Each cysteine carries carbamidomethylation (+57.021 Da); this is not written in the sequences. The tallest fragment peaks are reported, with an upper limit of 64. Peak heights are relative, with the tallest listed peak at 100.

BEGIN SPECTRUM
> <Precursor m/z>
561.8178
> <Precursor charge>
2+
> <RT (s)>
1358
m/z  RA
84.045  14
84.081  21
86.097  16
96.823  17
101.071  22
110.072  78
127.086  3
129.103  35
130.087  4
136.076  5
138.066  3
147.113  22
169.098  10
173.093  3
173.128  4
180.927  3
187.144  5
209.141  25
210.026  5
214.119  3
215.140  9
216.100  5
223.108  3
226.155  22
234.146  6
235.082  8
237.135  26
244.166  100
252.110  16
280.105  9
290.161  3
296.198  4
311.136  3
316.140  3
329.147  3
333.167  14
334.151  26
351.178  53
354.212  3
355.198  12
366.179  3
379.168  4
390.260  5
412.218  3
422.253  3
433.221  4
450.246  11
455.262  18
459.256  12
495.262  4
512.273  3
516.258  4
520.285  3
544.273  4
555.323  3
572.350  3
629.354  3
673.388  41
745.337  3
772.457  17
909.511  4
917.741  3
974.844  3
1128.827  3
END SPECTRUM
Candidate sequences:
1) VNHVTLSQPK: 99%
Monoisotopic mass: 1121.6193 Da | Error: +1.5 ppm | Intensity explained: 81% | Bond coverage: 6 of 9 | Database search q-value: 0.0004 | Species: Homo sapiens
Marked peaks:
| m/z | ion |
|---|---|
| 244.17 | y2+ |
| 110.07 | imm H |
| 351.18 | b3+ |
| 673.39 | y6+ |
| 129.10 | y1-H2O+ |
| 237.14 | int HV |
| 334.15 | b3-NH3+ |
| 209.14 | int HV-CO |
| 147.11 | y1+ |
| 226.16 | y2-H2O+ |
| 101.07 | imm Q |
| 84.08 | imm K-NH3 |
| 455.26 | y8++ |
| 772.46 | y7+ |
| 252.11 | int NH |
| 86.10 | imm L/I |
| 333.17 | b3-H2O+ |
| 84.05 | imm Q-NH3 |
| 355.20 | y3-NH3+ |
| 459.26 | y4+ |
| 450.25 | b4+ |
| 215.14 | int TL |
| 187.14 | int TL-CO |
| 216.10 | int SQ |
| 130.09 | y1-NH3+ |
| 433.22 | b4-NH3+ |
| 909.51 | y8+ |
| 422.25 | a4+ |
| 214.12 | b2+ |
| 354.21 | y3-H2O+ |

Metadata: The biological material was derived from Homo sapiens. Protease for the digest: trypsin. Instrument: Q Exactive, HCD.